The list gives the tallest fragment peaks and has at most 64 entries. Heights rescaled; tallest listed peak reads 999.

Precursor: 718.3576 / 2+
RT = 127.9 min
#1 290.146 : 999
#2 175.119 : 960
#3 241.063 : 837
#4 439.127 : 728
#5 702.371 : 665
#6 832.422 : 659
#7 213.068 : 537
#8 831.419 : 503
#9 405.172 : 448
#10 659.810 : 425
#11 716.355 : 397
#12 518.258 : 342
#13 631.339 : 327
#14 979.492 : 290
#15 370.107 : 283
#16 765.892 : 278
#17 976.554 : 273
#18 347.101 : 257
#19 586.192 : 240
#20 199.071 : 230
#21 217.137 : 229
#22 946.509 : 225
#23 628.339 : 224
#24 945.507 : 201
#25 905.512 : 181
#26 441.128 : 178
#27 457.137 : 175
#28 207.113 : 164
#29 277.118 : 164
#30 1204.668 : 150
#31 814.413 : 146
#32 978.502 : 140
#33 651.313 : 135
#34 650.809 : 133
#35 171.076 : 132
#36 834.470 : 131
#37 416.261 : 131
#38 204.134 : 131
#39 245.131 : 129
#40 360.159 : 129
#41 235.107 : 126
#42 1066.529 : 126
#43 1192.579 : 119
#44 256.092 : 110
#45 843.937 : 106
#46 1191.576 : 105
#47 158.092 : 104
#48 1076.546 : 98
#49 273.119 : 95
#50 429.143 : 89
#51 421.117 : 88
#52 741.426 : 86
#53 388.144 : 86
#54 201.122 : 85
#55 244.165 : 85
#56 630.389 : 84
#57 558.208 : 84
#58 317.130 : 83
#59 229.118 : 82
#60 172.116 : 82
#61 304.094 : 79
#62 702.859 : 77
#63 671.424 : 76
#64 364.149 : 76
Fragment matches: 175.119: y(1) +R, 416.261: y(3) +LQ, 628.339: y(5) +PD, 741.426: y(6) +L, 945.507: y(8) +GF, 1076.546: y(9) +M, 1191.576: y(10) +D, 245.131: b(2) +ML, 360.159: b(3) +D, 158.092: y(1)-17, 217.137: a(2), 946.509: y(8) iso1, 1192.579: y(10) iso1
Assignment: MLDMGFLPDLQR, 99%
Modified residues: none | Monoisotopic mass: 1434.6999 Da | Bonds covered: 7 of 11 | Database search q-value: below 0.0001 | Protein: DEAD-box ATP-dependent RNA helicase RhpA (rhlE, Q1LK67) | Residues: 235-246 | Species: Cupriavidus metallidurans

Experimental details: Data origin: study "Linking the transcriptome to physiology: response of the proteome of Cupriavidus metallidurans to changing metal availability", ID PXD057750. Species of origin: Cupriavidus metallidurans CH34. Proteins were subjected to digestion with trypsin. These are HCD spectra acquired on Orbitrap Exploris 480.